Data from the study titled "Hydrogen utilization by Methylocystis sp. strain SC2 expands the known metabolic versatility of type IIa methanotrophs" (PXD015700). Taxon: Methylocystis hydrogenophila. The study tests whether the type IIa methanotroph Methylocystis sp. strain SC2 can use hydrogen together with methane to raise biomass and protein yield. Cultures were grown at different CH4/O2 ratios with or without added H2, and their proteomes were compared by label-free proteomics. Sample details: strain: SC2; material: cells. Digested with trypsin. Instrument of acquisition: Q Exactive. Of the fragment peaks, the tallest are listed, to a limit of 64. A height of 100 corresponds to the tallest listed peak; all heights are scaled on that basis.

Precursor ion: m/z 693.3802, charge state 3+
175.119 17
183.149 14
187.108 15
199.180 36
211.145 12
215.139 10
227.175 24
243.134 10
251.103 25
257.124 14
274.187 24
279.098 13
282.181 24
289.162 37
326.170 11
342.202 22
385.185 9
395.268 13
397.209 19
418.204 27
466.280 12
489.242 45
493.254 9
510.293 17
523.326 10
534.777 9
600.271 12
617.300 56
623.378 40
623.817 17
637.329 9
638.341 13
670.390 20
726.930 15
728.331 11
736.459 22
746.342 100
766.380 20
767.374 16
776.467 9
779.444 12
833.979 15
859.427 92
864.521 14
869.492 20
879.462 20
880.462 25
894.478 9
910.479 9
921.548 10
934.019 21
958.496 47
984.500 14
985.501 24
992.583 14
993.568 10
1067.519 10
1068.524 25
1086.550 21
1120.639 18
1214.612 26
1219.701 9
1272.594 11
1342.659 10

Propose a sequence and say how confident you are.
ILDPLALQGAQVLEQAEGGR
Conf.: 99%

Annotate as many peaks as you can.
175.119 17 y1
183.149 14 int(PL-28)
187.108 15 ?
199.180 36 a2
211.145 12 int(PL)
215.139 10 int(LE-28)
227.175 24 b2
243.134 10 int(LE)
251.103 25 ?
257.124 14 int(QGA)
274.187 24 ?
279.098 13 ?
282.181 24 int(PLA)
289.162 37 y3
326.170 11 int(LDP)
342.202 22 b3
385.185 9 int(QGAQ)
395.268 13 int(PLAL)
397.209 19 int(DPLA)
418.204 27 y4
466.280 12 ?
489.242 45 y5
493.254 9 ?
510.293 17 ?
523.326 10 int(PLALQ)
534.777 9 y10-18^2+
600.271 12 y6-17
617.300 56 y6
623.378 40 b6
623.817 17 ?
637.329 9 ?
638.341 13 ?
670.390 20 ?
726.930 15 ?
728.331 11 y7-18
736.459 22 b7
746.342 100 y7
766.380 20 ?
767.374 16 ?
776.467 9 ?
779.444 12 ?
833.979 15 ?
859.427 92 y8
864.521 14 b8
869.492 20 ?
879.462 20 ?
880.462 25 ?
894.478 9 ?
910.479 9 ?
921.548 10 b9
934.019 21 ?
958.496 47 y9
984.500 14 ?
985.501 24 ?
992.583 14 b10
993.568 10 ?
1067.519 10 ?
1068.524 25 ?
1086.550 21 y10
1120.639 18 b11
1214.612 26 y12
1219.701 9 b12
1272.594 11 ?
1342.659 10 y13

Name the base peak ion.
For m/z 746.342, the assignment is y7: the last 7 residues (EQAEGGR), charge 1+.

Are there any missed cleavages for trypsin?
It has none.

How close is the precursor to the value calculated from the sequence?
Using the theoretical m/z of 693.3795, one obtains an error of +1.0 ppm.